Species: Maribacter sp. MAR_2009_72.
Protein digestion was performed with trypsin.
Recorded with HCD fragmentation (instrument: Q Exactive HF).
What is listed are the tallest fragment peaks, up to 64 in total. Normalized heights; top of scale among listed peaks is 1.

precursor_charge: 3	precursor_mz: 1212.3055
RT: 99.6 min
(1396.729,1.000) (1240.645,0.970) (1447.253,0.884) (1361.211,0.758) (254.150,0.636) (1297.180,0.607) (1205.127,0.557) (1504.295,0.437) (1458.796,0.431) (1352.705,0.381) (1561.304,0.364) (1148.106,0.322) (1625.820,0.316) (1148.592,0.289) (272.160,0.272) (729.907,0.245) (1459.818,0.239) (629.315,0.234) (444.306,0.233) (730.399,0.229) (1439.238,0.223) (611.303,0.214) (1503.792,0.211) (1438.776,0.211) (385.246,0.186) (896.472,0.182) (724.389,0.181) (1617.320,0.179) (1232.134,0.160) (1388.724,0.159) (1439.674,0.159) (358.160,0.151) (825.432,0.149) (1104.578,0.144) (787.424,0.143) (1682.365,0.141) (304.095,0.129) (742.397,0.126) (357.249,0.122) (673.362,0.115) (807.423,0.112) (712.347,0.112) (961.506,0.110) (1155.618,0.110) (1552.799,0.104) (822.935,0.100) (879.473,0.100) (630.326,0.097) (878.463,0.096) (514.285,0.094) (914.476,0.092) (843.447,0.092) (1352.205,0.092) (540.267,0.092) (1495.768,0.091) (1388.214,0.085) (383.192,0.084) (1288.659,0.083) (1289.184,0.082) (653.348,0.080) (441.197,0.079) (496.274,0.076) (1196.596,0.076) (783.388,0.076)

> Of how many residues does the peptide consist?
A total of 35 residues.

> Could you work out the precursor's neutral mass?
The value is 3633.895 Da, the product of (m/z − 1.00728) and 3.

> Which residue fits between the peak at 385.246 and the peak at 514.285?
The residue matching the gap of 129.039 is glutamate (E), residue mass 129.043.

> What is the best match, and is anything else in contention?
ATVIEDLTAQLANSSSIYLADISGLNAGVTSDLRR
Match confidence: 99%

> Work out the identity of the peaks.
[(254.150, "b(3)-H2O"), (272.160, "b(3)"), (357.249, "a(4)"), (358.160, "int IED"), (385.246, "b(4)"), (444.306, "y(3)"), (496.274, "b(5)-H2O"), (514.285, "b(5)"), (611.303, "b(6)-H2O"), (629.315, "b(6)"), (673.362, "y(13)++"), (724.389, "b(7)-H2O"), (729.907, "y(14)++"), (742.397, "b(7)"), (787.424, "y(15)++"), (822.935, "y(16)++"), (825.432, "b(8)-H2O"), (843.447, "b(8)"), (879.473, "y(17)++"), (896.472, "b(9)-H2O"), (914.476, "b(9)"), (1104.578, "y(21)++"), (1148.106, "y(22)++"), (1155.618, "b(11)"), (1196.596, "y(23)-NH3++"), (1205.127, "y(23)++"), (1232.134, "y(24)-NH3++"), (1240.645, "y(24)++"), (1288.659, "y(25)-NH3++"), (1297.180, "y(25)++"), (1352.205, "y(26)-H2O++"), (1352.705, "y(26)-NH3++"), (1361.211, "y(26)++"), (1388.214, "y(27)-NH3++"), (1388.724, "y(27)-NH3++ 13C"), (1396.729, "y(27)++"), (1447.253, "y(28)++"), (1458.796, "y(14)"), (1503.792, "y(29)++"), (1504.295, "y(29)++ 13C"), (1552.799, "y(30)-NH3++"), (1561.304, "y(30)++"), (1617.320, "y(31)-NH3++"), (1625.820, "y(31)++"), (1682.365, "y(32)++")]